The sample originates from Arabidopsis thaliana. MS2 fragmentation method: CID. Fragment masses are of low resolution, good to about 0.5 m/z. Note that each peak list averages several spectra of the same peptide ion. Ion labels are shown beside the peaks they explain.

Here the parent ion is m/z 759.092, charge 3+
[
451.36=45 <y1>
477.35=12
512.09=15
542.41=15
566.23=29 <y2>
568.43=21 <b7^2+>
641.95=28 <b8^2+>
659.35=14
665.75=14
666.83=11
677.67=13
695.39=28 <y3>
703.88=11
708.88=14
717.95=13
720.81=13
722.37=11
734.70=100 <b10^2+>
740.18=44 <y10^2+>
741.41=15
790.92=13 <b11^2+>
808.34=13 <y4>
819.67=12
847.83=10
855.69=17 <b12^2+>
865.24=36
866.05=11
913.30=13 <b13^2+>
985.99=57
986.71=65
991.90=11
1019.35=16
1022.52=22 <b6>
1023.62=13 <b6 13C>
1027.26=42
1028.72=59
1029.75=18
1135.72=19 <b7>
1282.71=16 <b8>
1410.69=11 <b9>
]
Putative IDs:
#1 (itraq8)-FSC(cam)PIILFQGLEDK(itraq8), firm, 99%
Modifications: an iTRAQ 8-plex tag on the N-terminus, carbamidomethylation on C3 and an iTRAQ 8-plex tag on K14; Formula: C91[13C]14H167N23[15N]2O28S; Explained intensity: 46%; Stretches of unproven order: F1-P4